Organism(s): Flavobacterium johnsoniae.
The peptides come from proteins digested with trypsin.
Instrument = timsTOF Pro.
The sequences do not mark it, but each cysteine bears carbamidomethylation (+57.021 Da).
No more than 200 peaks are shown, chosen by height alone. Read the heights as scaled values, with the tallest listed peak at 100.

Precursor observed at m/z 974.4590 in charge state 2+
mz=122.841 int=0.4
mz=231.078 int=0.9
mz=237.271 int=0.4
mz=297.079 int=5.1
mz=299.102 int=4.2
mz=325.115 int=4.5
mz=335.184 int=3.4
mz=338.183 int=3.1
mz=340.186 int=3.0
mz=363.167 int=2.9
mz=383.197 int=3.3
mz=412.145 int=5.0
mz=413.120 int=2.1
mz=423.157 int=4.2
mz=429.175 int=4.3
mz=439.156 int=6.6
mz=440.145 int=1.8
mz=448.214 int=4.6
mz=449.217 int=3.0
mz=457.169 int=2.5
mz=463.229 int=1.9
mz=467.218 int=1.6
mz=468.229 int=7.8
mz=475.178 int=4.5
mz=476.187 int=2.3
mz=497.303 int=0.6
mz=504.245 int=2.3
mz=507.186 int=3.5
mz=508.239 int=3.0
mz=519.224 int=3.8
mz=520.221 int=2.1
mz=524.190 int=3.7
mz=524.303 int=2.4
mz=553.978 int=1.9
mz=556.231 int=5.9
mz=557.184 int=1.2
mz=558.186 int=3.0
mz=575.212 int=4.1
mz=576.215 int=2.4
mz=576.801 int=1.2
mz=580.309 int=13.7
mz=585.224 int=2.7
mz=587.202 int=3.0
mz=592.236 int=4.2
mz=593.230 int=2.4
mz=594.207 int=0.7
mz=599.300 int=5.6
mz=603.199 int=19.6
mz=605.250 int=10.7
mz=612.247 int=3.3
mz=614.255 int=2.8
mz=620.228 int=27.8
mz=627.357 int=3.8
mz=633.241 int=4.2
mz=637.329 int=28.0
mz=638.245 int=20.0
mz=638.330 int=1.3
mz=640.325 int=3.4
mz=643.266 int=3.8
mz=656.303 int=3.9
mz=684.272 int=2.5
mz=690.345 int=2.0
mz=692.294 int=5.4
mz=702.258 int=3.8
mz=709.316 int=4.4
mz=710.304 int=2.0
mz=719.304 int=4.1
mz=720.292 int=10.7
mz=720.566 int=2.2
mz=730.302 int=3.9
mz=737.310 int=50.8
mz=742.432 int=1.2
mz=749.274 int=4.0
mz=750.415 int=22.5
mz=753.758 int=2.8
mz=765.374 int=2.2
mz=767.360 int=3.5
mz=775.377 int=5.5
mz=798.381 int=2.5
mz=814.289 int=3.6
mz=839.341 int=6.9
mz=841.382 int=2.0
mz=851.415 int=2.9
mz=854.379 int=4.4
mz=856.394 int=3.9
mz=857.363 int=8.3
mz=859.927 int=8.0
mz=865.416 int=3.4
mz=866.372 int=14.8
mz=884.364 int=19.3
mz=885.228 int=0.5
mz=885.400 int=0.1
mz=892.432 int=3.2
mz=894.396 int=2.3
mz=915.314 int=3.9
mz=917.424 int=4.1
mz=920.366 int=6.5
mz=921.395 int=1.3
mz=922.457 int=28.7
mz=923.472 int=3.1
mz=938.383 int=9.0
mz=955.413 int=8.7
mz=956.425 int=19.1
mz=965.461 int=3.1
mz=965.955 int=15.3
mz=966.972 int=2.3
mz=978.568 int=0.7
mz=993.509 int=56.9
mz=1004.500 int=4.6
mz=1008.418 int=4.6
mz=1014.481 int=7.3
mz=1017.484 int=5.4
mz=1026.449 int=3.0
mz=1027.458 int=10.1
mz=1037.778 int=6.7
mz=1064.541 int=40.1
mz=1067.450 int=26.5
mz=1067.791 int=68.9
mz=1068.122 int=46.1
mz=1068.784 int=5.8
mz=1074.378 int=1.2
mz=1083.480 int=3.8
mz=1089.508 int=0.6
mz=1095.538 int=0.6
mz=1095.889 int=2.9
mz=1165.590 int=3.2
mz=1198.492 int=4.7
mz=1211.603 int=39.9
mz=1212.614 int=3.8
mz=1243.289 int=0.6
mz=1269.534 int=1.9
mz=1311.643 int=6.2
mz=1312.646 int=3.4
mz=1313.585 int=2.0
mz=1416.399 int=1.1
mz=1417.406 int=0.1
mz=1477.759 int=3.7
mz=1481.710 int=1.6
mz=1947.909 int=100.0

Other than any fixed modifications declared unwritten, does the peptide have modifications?
None to report.

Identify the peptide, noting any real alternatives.
NDSGTYVFAAGDIGIEYR
Reliability: very strong, 99%

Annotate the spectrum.
y2 (338.183) | y3 (467.218) | y4 (580.309) | y5 (637.329) | y6 (750.415) | y8 (922.457) | y9 (993.509) | y10 (1064.541) | y11 (1211.603) | y16(2+) (859.927) | y17(2+) (917.424) | b5 (475.178) | b6 (638.245) | b7 (737.310) | b8 (884.364) | b9 (955.413) | b10 (1026.449) | b11 (1083.480) | b12 (1198.492) | b15 (1481.710) | y3-H2O (449.217) | y16-NH3(2+) (851.415) | b3-H2O (299.102) | b5-H2O (457.169) | b6-H2O (620.228) | b7-H2O (719.304) | b7-NH3 (720.292) | b8-H2O (866.372) | b9-NH3 (938.383) | a7 (709.316) | prec-H2O(2+) (965.461) | prec-NH3(2+) (965.955) | prec (1947.909) | y5+i (638.330) | y11+i (1212.614)

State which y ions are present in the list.
y2, y3, y4, y5, y6, y8, y9, y10, y11, y16 and y17.

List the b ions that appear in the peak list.
b5, b6, b7, b8, b9, b10, b11, b12 and b15.

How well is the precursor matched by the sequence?
Calculation gives m/z 974.4578, hence an error of +1.2 ppm.